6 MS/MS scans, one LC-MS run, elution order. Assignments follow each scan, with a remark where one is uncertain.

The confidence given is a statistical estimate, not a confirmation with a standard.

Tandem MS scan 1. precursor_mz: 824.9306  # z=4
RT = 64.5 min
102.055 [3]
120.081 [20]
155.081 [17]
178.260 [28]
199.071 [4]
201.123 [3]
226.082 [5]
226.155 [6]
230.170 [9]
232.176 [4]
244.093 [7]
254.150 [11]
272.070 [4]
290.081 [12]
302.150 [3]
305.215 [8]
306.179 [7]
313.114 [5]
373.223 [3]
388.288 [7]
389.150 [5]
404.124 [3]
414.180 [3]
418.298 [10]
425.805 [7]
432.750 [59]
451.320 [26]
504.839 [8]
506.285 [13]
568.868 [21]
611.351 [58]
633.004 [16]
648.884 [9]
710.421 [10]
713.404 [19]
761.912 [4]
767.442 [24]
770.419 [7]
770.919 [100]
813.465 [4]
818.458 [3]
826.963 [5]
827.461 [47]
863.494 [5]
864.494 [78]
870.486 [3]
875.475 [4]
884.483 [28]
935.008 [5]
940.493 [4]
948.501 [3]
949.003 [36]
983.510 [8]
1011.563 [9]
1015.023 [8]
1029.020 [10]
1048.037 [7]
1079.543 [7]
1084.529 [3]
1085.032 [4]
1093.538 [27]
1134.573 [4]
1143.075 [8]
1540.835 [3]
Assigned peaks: 770.919 -> b8++, 864.494 -> y5, 432.750 -> y5++, 611.351 -> y2, 827.461 -> b9++, 949.003 -> b11++, 884.483 -> b10++, 1093.538 -> b13++, 451.320 -> y1, 767.442 -> y4, 568.868 -> b5++, 120.081 -> Imm-F, 713.404 -> b7++, 155.081 -> PG internal, 506.285 -> y6++, 290.081 -> C(+57.02)E internal, 254.150 -> PGV internal, 710.421 -> y3, 1029.020 -> b12++, 418.298 -> b1, 648.884 -> b6++, 1011.563 -> y6, 305.215 -> tag ion, 1143.075 -> b14++, 504.839 -> b4++, 244.093 -> NE internal, 425.805 -> b2++, 306.179 -> y2++, 226.082 -> NE-H2O internal, 389.150 -> C(+57.02)EV internal, 875.475 -> b10-H2O++, 1085.032 -> b13-NH3++, 272.070 -> C(+57.02)E-H2O internal, 761.912 -> b8-H2O++, 940.493 -> b11-NH3++, 414.180 -> PGVC(+57.02) internal, 302.150 -> FPG internal, 1540.835 -> b8, 818.458 -> b9-H2O++, 1084.529 -> b13-H2O++, 102.055 -> Imm-E, 404.124 -> NEC(+57.02) internal
Peptide: (+304.21)-IK(+304.21)GTQC(+57.02)EDINEC(+57.02)EVFPGVC(+57.02)K(+304.21) picked at isotope +1, 0.99
Share of listed intensity explained: 83%
From protein: Fibrillin-1 (Fbn1, Q61554)
Residues: 905-924

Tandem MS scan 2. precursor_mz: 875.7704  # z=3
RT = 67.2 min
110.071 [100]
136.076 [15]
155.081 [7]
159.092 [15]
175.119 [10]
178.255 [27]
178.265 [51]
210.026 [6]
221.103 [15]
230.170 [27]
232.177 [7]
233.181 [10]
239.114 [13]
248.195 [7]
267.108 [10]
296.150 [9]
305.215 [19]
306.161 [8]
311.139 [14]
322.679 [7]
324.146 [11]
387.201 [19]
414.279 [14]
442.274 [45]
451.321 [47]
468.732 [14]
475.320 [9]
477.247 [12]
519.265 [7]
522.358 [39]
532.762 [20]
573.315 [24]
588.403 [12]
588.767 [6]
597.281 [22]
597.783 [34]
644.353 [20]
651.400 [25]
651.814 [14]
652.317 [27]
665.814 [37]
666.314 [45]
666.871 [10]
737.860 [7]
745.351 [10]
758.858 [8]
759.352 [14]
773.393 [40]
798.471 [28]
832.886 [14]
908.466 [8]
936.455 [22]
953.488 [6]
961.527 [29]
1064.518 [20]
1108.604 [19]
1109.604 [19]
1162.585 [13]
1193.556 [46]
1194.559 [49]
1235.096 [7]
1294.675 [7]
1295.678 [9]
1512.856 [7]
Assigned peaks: 110.071 -> Imm-H, 1194.559 -> b7 isotope, 451.321 -> y1, 1193.556 -> b7, 666.314 -> b8++ isotope, 442.274 -> b1, 773.393 -> b4, 522.358 -> y2, 665.814 -> b8++, 597.783 -> b7++ isotope, 961.527 -> y5, 798.471 -> y4, 651.400 -> y3, 573.315 -> b2, 936.455 -> b5, 597.281 -> b7++, 532.762 -> b6++, 1064.518 -> b6, 644.353 -> b3, 1109.604 -> y6 isotope, 1108.604 -> y6, 387.201 -> b4++, 305.215 -> tag ion, 136.076 -> Imm-Y, 159.092 -> Imm-W, 414.279 -> a1, 311.139 -> FY internal, 468.732 -> b5++, 239.114 -> EH-CO internal, 324.146 -> HW internal, 267.108 -> EH internal, 296.150 -> HW-CO internal, 1295.678 -> y7 isotope, 908.466 -> a5, 758.858 -> b9++, 1294.675 -> y7, 322.679 -> b3++, 588.767 -> b7-NH3++
Peptide: (+304.21)-HMAEYQEHWFYFEAK(+304.21) picked at isotope +1, 0.99
Share of listed intensity explained: 73%
From protein: Inactive ADP-ribosyltransferase ARH2 (Adprhl1, Q8BGK2)
Residues: 212-226

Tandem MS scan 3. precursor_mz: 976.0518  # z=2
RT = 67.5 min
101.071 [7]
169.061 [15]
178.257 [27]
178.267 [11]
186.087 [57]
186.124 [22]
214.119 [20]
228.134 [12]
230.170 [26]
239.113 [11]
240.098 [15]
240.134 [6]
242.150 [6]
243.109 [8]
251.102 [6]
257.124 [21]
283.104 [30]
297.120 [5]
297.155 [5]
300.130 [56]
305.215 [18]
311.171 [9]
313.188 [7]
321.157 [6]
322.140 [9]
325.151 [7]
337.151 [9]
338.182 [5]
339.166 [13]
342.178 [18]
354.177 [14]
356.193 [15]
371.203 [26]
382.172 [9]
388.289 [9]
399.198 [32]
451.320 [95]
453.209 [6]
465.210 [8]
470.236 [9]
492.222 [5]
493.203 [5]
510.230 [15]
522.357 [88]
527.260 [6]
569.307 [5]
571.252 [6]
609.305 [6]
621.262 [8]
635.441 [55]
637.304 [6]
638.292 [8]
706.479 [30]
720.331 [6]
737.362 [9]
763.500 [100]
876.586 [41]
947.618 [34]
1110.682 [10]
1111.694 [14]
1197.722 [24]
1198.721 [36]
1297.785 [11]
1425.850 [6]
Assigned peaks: 763.500 -> y5, 451.320 -> y1, 522.357 -> y2, 186.087 -> b2, 300.130 -> b3, 635.441 -> y3, 876.586 -> y6, 947.618 -> y7, 399.198 -> b4, 706.479 -> y4, 283.104 -> b3-NH3, 371.203 -> a4, 1197.722 -> y9, 186.124 -> NV-CO internal, 257.124 -> QQ internal, 214.119 -> NV internal, 305.215 -> tag ion, 342.178 -> QNV internal, 169.061 -> b2-NH3, 356.193 -> VQQ internal, 510.230 -> b5-NH3, 1111.694 -> y8 isotope, 228.134 -> VQ internal, 1110.682 -> y8, 382.172 -> b4-NH3, 737.362 -> b7-NH3, 470.236 -> QNVQ internal, 322.140 -> SYA internal, 638.292 -> b6-NH3, 243.109 -> QN internal, 101.071 -> Imm-Q, 313.188 -> AIGA internal, 527.260 -> b5, 242.150 -> AIG internal, 251.102 -> SY internal, 637.304 -> b6-H2O
Peptide: GQNVQQVSYAIGALAK(+304.21), 0.99
Share of listed intensity explained: 77%
From protein: Myosin-7 (Myh7, Q91Z83)
Residues: 414-429

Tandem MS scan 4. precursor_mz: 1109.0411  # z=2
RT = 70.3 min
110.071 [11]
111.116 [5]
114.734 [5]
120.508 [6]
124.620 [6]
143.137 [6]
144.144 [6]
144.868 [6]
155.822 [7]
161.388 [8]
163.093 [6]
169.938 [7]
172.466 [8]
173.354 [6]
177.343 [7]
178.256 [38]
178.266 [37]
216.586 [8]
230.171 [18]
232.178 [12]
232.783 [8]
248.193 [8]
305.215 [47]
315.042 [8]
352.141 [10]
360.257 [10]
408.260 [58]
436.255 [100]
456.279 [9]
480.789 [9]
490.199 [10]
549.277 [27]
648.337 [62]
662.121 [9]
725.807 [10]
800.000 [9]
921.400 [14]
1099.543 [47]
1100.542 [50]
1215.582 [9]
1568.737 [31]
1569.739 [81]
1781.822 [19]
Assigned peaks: 436.255 -> b1, 1569.739 -> b10 isotope, 648.337 -> b3, 408.260 -> a1, 1100.542 -> y9 isotope, 305.215 -> tag ion, 1099.543 -> y9, 1568.737 -> b10, 549.277 -> y5, 110.071 -> Imm-H
Peptide: (+304.21)-MPDPAWDWQHVGPGYR picked at isotope +1, 0.60

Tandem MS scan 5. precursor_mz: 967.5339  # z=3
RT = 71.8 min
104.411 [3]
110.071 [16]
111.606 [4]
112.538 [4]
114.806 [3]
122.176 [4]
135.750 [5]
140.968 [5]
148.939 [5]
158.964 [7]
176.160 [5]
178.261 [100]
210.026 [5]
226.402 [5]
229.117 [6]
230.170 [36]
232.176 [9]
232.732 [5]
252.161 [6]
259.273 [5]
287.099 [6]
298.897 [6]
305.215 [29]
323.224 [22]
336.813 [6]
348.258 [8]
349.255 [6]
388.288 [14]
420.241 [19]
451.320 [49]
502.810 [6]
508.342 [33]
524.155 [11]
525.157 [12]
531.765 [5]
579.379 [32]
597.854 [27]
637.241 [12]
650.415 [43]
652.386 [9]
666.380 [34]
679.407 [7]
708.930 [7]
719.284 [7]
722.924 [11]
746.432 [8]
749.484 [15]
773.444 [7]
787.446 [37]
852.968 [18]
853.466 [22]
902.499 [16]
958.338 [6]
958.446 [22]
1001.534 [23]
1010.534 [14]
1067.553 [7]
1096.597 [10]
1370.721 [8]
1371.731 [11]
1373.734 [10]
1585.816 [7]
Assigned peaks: 451.320 -> y1, 650.415 -> y4, 787.446 -> b8++, 666.380 -> b6++, 508.342 -> y2, 579.379 -> y3, 305.215 -> tag ion, 597.854 -> b5++, 1001.534 -> b12-H2O++, 853.466 -> b9++ isotope, 420.241 -> b1, 852.968 -> b9++, 902.499 -> b10++, 110.071 -> Imm-H, 749.484 -> y5, 1010.534 -> b12++, 722.924 -> b7++, 1096.597 -> y8, 1067.553 -> b13-NH3++, 229.117 -> VE internal
Peptide: (+304.21)-DLNK(+304.21)DHIEMVESMVAAGK(+304.21) picked at isotope +1, 0.99
Share of listed intensity explained: 51%
From protein: Adenosine 5'-monophosphoramidase HINT3 (Hint3, Q9CPS6)
Residues: 81-98

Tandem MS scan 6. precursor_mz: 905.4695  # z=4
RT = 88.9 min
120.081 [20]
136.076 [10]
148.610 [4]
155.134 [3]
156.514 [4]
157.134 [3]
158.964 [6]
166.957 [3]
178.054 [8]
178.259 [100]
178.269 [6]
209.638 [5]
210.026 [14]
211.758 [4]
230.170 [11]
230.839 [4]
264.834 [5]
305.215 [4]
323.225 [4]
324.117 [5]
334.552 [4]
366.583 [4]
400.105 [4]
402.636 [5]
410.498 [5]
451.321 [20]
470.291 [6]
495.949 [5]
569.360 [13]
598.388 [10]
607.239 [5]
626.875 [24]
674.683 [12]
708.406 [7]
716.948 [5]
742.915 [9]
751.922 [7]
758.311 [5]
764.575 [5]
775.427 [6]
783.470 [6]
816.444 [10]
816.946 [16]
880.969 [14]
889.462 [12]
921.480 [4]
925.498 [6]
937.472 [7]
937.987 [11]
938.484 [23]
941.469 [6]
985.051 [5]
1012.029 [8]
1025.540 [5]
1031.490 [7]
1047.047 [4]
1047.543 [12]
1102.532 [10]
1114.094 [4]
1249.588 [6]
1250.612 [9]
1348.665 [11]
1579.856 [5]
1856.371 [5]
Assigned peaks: 626.875 -> b6++, 938.484 -> b11++ isotope, 120.081 -> Imm-F, 816.946 -> b9++ isotope, 880.969 -> b10++, 569.360 -> b5++, 1047.543 -> b13++ isotope, 937.987 -> b11++, 1348.665 -> y13-CH4SO, 1102.532 -> y11-CH4SO, 136.076 -> Imm-Y, 816.444 -> b9++, 742.915 -> b8-H2O++, 708.406 -> b7++, 1031.490 -> y10-CH4SO, 751.922 -> b8++, 470.291 -> b3++, 1047.047 -> b13++, 305.215 -> tag ion
Peptide: (+304.21)-SK(+304.21)DVVDYSEENFAIVFAAM(+15.99)GVNMETAR picked at isotope +1, 0.30; else (+304.21)-SK(+304.21)DVVDYSEENFAIVFAAMGVNM(+15.99)ETAR picked at isotope +1, 0.30
Same sequence; the site is what is uncertain.

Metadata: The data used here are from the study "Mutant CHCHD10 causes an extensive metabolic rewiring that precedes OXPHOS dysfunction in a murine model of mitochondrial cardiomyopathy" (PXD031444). Sampled organism(s): Mus musculus. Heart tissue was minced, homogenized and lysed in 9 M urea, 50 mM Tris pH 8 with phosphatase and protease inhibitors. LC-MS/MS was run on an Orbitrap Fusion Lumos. Sample conditions: material: heart. For digestion, trypsin was used. MS2 spectra: HCD, acquired on Orbitrap Fusion Lumos.